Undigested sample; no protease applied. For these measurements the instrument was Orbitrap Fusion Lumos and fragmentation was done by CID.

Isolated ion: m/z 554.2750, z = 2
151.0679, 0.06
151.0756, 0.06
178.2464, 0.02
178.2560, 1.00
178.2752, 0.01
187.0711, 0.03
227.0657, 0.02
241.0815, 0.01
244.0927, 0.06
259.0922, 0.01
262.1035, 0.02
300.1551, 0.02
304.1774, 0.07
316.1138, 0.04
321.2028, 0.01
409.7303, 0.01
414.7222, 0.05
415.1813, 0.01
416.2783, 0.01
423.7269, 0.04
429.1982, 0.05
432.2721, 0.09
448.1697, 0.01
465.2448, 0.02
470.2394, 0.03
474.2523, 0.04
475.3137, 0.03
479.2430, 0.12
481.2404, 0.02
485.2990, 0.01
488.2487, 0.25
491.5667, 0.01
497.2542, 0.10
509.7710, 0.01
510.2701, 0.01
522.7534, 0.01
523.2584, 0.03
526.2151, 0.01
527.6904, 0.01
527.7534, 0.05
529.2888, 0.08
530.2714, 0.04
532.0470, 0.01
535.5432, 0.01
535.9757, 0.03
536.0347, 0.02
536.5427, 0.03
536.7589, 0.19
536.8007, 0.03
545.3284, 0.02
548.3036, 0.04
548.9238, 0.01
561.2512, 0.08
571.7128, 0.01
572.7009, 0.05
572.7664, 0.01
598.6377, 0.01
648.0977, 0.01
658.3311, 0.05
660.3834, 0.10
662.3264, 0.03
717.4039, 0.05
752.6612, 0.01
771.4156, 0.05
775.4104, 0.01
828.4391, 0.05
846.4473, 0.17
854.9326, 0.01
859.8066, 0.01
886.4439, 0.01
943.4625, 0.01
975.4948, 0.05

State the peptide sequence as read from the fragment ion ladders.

Precursor at m/z 554.2750 and 2+, hence neutral mass 1106.535 Da.

Reading the y ions from the C-terminus, with water plus a proton (19.018) as the start:
y2 262.1035: +243.0857 = possibly D + Q, or E + N, or G + W
y? 448.1697: +186.0662 = possibly W, or A + D, or E + G
y? 561.2512: +113.0815 = L/I
Difference between MH+ and the last y ion: 546.29 = a gap (residues unknown)

b ions, from the N-terminus, starting at a proton (1.007):
b2 304.1774: +303.1701 = possibly F + R
b3 432.2721: +128.0947 = K
b5 660.3834: +228.1113 = possibly D + L/I, or E + V, or M + P
b6 717.4039: +57.0205 = G
b7 846.4473: +129.0434 = E
b8 975.4948: +129.0475 = E
Remainder from the last b ion to MH+ minus water: 114.04 = N

b 432.2721 plus y 561.2512 differs from the neutral mass plus two protons by 115.03 = D

These singly charged ions give only part of the sequence: [gap 303.1701]KDLGEEN. Each L may be isoleucine.

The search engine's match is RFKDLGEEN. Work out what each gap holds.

RF accounts for the 303.1701 gap (calc. 303.170).
Its calculated mass is 1106.536 Da, and the precursor gives 1106.535.

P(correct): 99%
Assignments: 488.25 -> b8^2, 846.45 -> b7, 479.24 -> b8-H2O^2, 660.38 -> b5, 432.27 -> b3, 529.29 -> b4-H2O, 561.25 -> y5, 304.18 -> b2, 244.09 -> y2-H2O, 975.49 -> b8, 429.20 -> internal LGEE, 828.44 -> b7-H2O, 414.72 -> b7-H2O^2, 717.40 -> b6, 316.11 -> internal GEE, 423.73 -> b7^2, 530.27 -> b4-NH3, 300.16 -> internal LGE, 262.10 -> y2, 415.18 -> internal DLGE, 448.17 -> y4